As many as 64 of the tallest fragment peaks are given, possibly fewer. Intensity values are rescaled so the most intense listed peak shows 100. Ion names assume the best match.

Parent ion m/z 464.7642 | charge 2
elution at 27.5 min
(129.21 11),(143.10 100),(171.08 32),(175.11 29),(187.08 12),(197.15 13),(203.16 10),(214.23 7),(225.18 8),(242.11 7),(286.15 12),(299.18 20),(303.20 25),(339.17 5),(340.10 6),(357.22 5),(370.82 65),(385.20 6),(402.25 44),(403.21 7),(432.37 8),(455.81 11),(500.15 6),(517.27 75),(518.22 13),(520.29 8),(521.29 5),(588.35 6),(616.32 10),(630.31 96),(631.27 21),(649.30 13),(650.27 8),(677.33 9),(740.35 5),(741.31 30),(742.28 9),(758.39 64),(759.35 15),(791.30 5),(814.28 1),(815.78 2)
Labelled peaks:
ion	m/z
a2	143.10
y5	630.31
y4	517.27
y6-H2O++	370.82
y6	758.39
y3	402.25
b2	171.08
y6-NH3	741.31
y1	175.11
y2	303.20
y5 isotope	631.27
b3	299.18
y6 isotope	759.35
y4 isotope	518.22
y2-NH3	286.15
parent-H2O++	455.81
y6-NH3 isotope	742.28
y3 isotope	403.21
y3-NH3	385.20
y4-NH3	500.15
y6-H2O	740.35
Possible peptides: {"GLQLDVQR": 0.99}
Precursor error: +0.1 ppm; Matched intensity: 81%; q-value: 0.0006; Protein's organism: Mus musculus; Precursor neutral mass: 927.514 Da

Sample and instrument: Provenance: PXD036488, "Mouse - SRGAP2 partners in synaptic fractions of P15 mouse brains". Organism: Mus musculus. Recorded for this sample: strain: Swiss; material: brain synaptic membrane fraction; time: postnatal day 15; extract: co-immunoprecipitation, on-bead tryptic digest. Cleavage enzyme: trypsin. For these measurements the instrument was Orbitrap Fusion and fragmentation was done by HCD. Fragments were measured at unit resolution, so match them within 0.5 m/z.